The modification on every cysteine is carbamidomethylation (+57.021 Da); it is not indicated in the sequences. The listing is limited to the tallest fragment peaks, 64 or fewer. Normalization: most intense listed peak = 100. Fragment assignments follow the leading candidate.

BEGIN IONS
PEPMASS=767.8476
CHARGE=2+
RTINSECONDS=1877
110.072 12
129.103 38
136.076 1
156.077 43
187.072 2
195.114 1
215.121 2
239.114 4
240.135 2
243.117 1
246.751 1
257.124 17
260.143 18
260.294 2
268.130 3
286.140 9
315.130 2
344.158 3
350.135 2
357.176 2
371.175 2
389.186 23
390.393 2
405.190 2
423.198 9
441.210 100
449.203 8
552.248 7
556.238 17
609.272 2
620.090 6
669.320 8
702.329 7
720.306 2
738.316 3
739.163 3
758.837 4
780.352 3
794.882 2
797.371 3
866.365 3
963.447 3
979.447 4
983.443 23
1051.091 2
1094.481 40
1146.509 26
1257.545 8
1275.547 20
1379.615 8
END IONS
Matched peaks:
- 156.077: y1
- 257.124: y2
- 344.158: y3
- 441.210: y4
- 556.238: y5
- 669.320: y6
- 797.371: y7
- 983.443: y9
- 1146.509: y10
- 1275.547: y11
- 702.329: y12^2
- 260.143: b2
- 389.186: b3
- 552.248: b4
- 609.272: b5
- 738.316: b6
- 866.365: b7
- 979.447: b8
- 1094.481: b9
- 1379.615: b12
- 239.114: y2-H2O
- 423.198: y4-H2O
- 780.352: y7-NH3
- 1257.545: y11-H2O
- 243.117: b2-NH3
- 371.175: b3-H2O
- 720.306: b6-H2O
- 758.837: precursor-H2O^2
- 187.072: internal GE
- 268.130: internal PST-H2O
- 286.140: internal PST
- 315.130: internal GEQ
- 350.135: internal EYG
- 357.176: internal QID
- 110.072: H immonium
- 136.076: Y immonium
Call: MKEYGEQIDPSTH (secure)
Mods: none | Elemental formula: C65H99N17O24S | Mass error: +2.4 ppm | Matched intensity: 86% | Backbone bonds with an ion: 12 of 12 | Organism: Homo sapiens | Order taken from the database: none

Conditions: Sample species: Homo sapiens. The fragments were produced by HCD.